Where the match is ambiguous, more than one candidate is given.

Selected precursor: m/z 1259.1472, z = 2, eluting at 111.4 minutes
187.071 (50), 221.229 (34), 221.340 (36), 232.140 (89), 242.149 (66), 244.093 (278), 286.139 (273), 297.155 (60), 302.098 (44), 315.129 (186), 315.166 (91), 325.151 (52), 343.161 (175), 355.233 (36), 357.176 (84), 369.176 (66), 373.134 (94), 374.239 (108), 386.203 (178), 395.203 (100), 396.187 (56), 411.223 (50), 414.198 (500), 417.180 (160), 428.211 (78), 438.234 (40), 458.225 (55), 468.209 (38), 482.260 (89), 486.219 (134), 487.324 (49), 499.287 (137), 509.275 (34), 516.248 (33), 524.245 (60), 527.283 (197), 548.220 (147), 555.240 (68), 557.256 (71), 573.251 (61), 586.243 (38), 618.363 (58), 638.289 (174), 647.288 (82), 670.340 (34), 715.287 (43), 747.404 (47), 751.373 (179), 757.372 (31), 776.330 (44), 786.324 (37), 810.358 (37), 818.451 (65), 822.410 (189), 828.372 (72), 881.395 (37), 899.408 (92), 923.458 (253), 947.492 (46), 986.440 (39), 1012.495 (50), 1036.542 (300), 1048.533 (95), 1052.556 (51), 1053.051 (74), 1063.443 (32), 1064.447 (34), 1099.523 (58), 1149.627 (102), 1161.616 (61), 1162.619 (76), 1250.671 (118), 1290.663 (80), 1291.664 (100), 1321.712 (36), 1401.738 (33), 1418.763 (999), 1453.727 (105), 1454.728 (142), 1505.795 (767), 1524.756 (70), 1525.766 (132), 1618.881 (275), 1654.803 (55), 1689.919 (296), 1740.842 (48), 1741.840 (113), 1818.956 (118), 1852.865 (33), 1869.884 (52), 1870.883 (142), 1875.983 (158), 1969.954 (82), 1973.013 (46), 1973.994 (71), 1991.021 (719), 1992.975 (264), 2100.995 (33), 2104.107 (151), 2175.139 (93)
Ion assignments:
232.140 → y2 +GR
395.203 → y3 +Y
524.245 → y4 +E
638.289 → y5 +N
751.373 → y6 +L
822.410 → y7 +A
923.458 → y8 +T
1036.542 → y9 +L
1149.627 → y10 +I
1250.671 → y11 +T
1321.712 → y12 +A
1418.763 → y13 +P
1505.795 → y14 +S
1618.881 → y15 +L
1689.919 → y16 +A
1818.956 → y17 +E
1875.983 → y18 +G
1991.021 → y19 +N[Deamidated]
2104.107 → y20 +I
1052.556 → y20(2+)
2175.139 → y21 +A
244.093 → b3 +GDA
343.161 → b4 +V
414.198 → b5 +A
527.283 → b6 +I
828.372 → b9 +N[Deamidated]GE
899.408 → b10 +A
1012.495 → b11 +L
1099.523 → b12 +S
1401.738 → y13-NH3
1973.013 → y19-H2O
1973.994 → y19-NH3
325.151 → b4-H2O
396.187 → b5-H2O
509.275 → b6-H2O
810.358 → b9-H2O
881.395 → b10-H2O
315.166 → a4
386.203 → a5
499.287 → a6
187.071 → int(DA)
242.149 → int(AVA)
286.139 → int(DAV)
302.098 → int(N[Deamidated]GE)
355.233 → int(AVAI)
357.176 → int(LNE)
373.134 → int(N[Deamidated]GEA)
428.211 → int(ALNE)
1053.051 → y20(2+) iso1
Possible identities:
1. GDAVAIN[Deamidated]GEALSPATILTALNEYGR 99%
Elemental formula: C109H177N29O39; Error: +1.6 ppm; Bonds covered: 21 of 24; From protein: Argininosuccinate synthase (argG, A1AZB7); Taxon: Paracoccus denitrificans; Neutral mass: 2516.280 Da; Residues the ladder does not order: G1-A3, G24-R25

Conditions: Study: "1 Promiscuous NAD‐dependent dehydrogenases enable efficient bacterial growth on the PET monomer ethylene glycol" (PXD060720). The biological material was derived from Paracoccus denitrificans SD1. Conditions of this sample: material: cells. Digest: trypsin. The measurements used Orbitrap Exploris 480 as the mass spectrometer and HCD for fragmentation.